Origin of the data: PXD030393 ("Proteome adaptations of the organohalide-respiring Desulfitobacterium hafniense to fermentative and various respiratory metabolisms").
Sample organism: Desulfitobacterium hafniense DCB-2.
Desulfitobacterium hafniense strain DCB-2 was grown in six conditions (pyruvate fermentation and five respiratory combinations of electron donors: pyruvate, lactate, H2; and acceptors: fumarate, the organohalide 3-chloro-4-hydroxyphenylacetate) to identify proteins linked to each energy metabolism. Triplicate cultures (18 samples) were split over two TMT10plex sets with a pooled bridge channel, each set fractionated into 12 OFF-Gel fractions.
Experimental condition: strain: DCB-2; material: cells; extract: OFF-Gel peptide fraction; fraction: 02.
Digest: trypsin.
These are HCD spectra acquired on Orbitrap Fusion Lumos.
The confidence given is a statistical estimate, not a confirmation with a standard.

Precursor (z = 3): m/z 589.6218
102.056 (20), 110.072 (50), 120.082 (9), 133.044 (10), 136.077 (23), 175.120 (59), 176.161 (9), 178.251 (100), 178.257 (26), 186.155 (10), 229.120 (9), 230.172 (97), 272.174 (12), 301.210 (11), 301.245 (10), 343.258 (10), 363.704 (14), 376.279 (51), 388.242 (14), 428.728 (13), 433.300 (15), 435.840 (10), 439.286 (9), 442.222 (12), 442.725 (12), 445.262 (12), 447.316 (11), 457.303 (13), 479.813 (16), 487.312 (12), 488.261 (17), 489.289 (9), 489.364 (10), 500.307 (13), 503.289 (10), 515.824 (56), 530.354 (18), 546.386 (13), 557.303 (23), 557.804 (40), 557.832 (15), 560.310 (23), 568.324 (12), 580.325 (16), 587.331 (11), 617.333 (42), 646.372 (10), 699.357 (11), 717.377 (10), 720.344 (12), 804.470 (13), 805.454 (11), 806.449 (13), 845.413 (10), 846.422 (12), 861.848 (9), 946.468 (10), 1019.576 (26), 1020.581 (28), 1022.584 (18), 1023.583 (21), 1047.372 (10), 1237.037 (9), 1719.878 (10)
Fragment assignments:
  175.120 y1 +R
  488.261 y4 +QAN
  587.331 y5 +V
  845.413 y7 +EE
  946.468 y8 +T
  343.258 b1 +(+229.16)-L
  503.289 b2 +C(+57.02)
  560.310 b3 +G
  720.344 b4 +C(+57.02)
  102.056 E immonium
  133.044 C(cam) immonium
  230.172 whole tag
Likeliest peptide: (+229.16)-LC(+57.02)GC(+57.02)TTEEVQANR
ID confidence: highly likely
Lower-ranked matches: none close
Calculated monoisotopic mass: 1765.8290 Da
Explained intensity: 23%
From protein: Bifunctional NAD(P)H-hydrate repair enzyme (nnrD, B8G279)
Organism: Desulfitobacterium hafniense
Measured neutral mass: 1765.844 Da